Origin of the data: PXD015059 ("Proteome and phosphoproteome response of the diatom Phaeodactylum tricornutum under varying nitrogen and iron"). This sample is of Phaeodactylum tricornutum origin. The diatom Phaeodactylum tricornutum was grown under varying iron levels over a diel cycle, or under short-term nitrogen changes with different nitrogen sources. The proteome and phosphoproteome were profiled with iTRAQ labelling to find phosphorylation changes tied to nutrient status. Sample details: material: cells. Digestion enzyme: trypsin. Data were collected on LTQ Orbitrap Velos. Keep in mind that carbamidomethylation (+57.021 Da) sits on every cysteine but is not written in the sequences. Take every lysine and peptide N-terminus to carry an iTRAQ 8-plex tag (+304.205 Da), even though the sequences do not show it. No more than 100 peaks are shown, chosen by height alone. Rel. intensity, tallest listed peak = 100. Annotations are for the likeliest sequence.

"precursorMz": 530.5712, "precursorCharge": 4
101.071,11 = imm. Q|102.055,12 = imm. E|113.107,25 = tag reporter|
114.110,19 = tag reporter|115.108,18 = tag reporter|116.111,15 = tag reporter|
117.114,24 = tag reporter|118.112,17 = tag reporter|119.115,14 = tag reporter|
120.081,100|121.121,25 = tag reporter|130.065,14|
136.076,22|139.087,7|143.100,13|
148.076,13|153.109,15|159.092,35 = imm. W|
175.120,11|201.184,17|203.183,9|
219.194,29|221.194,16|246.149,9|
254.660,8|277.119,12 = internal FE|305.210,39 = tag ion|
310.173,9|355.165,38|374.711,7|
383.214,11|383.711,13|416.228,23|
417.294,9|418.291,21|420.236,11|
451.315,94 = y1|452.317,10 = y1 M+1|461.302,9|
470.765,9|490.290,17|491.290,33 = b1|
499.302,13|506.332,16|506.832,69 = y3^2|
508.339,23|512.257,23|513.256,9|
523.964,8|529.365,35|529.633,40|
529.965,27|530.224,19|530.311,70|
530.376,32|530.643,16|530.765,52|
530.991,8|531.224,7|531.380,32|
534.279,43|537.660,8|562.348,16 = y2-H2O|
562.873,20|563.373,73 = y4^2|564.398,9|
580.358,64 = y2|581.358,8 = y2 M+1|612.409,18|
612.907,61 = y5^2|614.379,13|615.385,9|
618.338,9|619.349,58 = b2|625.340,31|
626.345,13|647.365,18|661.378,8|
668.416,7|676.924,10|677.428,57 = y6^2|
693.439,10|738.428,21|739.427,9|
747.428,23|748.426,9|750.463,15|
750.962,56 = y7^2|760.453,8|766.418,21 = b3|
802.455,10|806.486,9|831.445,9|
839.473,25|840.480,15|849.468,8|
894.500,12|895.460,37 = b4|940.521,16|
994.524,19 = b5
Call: WQFEVLKEK
Conf.: very high
Calculated mass: 2118.2605 Da
Mass error: -2.3 ppm
Bonds covered: 8 of 8
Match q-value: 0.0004
Species: Phaeodactylum tricornutum
Order not shown by the fragments: none